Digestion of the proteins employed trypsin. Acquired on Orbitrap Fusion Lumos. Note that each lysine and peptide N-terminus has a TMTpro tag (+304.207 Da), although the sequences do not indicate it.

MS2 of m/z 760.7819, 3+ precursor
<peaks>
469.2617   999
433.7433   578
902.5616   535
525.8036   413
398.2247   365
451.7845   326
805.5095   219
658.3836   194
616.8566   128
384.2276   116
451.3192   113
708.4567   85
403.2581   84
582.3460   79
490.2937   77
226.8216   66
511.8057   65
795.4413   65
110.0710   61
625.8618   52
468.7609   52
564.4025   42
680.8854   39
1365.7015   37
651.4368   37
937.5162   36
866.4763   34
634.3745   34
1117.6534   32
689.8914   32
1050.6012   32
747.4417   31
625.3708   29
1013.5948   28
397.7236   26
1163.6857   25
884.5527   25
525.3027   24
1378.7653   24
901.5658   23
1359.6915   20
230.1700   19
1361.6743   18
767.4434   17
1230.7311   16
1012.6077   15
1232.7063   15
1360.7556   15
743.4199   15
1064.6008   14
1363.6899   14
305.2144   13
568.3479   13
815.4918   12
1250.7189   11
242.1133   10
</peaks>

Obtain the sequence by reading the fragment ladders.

In neutral form, the 3+ precursor at m/z 760.7819 has a mass of 2279.324 Da.

In the y series, reading runs from the C-terminus and begins at water plus a proton (19.018):
y1 451.3192: +432.3014 = K(+304.21)
y2 564.4025: +113.0833 = L/I
y3 651.4368: +87.0343 = S
y4 708.4567: +57.0199 = G
y5 805.5095: +97.0528 = P
y6 902.5616: +97.0521 = P
y8 1117.6534: +215.0918 = a gap consistent with N + T, or Q + S
y9 1230.7311: +113.0777 = L/I
How far from the last y ion to MH+? 1049.60 = an unresolved gap

b-ion ladder, read starting at the N-terminus, from a single proton (1.007):
b ion 490.2937: +489.2864 = a gap consistent with A + N, or G + Q, after taking off the terminal +304.21
b ion 658.3836: +168.0899 = a gap consistent with A + P
b ion 795.4413: +137.0577 = H
b ion 866.4763: +71.0350 = A
b ion 937.5162: +71.0399 = A
b ion 1050.6012: +113.0850 = L/I
b ion 1163.6857: +113.0845 = L/I
b ion 1250.7189: +87.0332 = S
b ion 1378.7653: +128.0464 = Q

Putting the steps together: {489.2864}{168.0899}HAALLSQPPGSLK. This is not a full sequence. Each L may be isoleucine.

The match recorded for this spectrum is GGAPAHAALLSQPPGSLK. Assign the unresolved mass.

489.2864 Da is [+304.2071]-GGA, whose residues add up to 489.287.
168.0899 Da is PA, whose residues add up to 168.090.
The whole peptide comes to 2279.325 Da, against 2279.324 measured.

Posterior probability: 0.99
Peak annotations:
  451.3192 y1
  564.4025 y2
  651.4368 y3
  708.4567 y4
  805.5095 y5
  403.2581 y5++
  902.5616 y6
  451.7845 y6++
  1117.6534 y8
  1230.7311 y9
  490.2937 b3
  658.3836 b5
  795.4413 b6
  398.2247 b6++
  866.4763 b7
  433.7433 b7++
  937.5162 b8
  469.2617 b8++
  1050.6012 b9
  525.8036 b9++
  1163.6857 b10
  582.3460 b10++
  1250.7189 b11
  625.8618 b11++
  1378.7653 b12
  689.8914 b12++
  884.5527 y6-H2O
  1012.6077 y7-H2O
  1013.5948 y7-NH3
  1232.7063 b11-H2O
  616.8566 b11-H2O++
  1360.7556 b12-H2O
  680.8854 b12-H2O++
  767.4434 a6
  242.1133 internal-PGS
  110.0710 immonium H
  305.2144 intact tag